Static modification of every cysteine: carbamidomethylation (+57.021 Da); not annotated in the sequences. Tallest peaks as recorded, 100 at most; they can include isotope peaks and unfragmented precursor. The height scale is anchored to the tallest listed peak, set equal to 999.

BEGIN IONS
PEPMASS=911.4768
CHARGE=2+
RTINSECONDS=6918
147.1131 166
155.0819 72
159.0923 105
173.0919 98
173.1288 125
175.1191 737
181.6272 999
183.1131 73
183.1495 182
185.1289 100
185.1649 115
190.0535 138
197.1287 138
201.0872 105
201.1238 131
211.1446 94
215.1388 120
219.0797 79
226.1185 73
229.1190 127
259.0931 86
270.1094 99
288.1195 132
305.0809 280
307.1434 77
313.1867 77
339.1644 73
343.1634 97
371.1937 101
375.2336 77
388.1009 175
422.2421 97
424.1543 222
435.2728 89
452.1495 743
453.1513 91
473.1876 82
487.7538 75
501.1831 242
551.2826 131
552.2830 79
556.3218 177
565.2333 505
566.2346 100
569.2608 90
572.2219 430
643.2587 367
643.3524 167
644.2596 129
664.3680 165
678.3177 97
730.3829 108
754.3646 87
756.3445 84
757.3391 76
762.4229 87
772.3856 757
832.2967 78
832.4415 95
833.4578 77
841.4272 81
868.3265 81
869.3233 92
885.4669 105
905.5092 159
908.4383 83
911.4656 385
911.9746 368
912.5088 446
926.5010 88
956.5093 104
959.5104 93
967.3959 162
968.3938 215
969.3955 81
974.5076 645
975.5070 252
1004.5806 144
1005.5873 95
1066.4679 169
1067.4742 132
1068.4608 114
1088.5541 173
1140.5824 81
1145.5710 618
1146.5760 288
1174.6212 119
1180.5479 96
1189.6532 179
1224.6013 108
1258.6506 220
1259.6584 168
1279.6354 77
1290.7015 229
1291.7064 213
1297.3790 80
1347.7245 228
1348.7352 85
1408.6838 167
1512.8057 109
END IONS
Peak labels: y11 1290.7015; y11 M+1 1291.7064; y10 1189.6532; y1 147.1131; y5 664.3680; y7 905.5092; y8 1004.5806; b3 288.1195; y4 551.2826; b2 201.0872; b3-H2O 270.1094; a2 173.0919; y3 422.2421; y8 M+1 1005.5873; b11-H2O 1140.5824; y4 M+1 552.2830
Candidate peptides:
#1 AESMLTNAVQILEQFK (0.90)
Precursor error: +2.6 ppm | Share of listed intensity explained: 12% | Cleavages seen: 10 of 15 | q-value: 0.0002 | Observed mass: 1820.939 Da

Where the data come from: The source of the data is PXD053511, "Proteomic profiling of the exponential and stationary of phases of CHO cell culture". Origin (species): Cricetulus griseus. Sample details: strain: CHO-K1GS (non-antibody producing); material: cell pellet; medium: CD FortiCHO with 4 mM L-glutamine; treatment: cycloheximide before harvest; dose: 100 µg/ml for 5 min; time: 96 h (exponential phase). Protease: trypsin. Fragmentation: HCD; instrument: Orbitrap Eclipse.